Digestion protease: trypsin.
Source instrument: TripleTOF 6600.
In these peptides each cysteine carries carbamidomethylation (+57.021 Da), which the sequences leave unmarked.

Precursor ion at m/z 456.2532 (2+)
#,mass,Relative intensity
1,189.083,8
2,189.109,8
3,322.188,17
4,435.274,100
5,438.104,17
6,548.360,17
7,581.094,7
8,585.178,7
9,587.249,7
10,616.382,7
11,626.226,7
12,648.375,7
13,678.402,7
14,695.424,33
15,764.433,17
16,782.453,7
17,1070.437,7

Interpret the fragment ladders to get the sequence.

From precursor m/z 456.2532 and charge 2+, the neutral mass comes to 910.492 Da.

For the y series, read from the C-terminus and start from water plus a proton (19.018):
y2 322.188: +303.170 = possibly F + R
y3 435.274: +113.086 = L/I
y4 548.360: +113.086 = L/I
y5 695.424: +147.064 = F
y6 782.453: +87.029 = S
Taking the last y ion from MH+ leaves 129.05 = E

The steps fix ESFLL{303.170}, where a mass stands for residues that they leave open. L is written for L/I.

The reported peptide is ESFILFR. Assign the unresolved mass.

- FR: calculated 303.170, observed 303.170
The whole peptide comes to 910.491 Da, against 910.492 measured.

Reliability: 0.99
Peak identities: a2+ at 189.083, y2+ at 322.188, y3+ at 435.274, y4+ at 548.360, y5-NH3+ at 678.402, y5+ at 695.424, y6-H2O+ at 764.433, y6+ at 782.453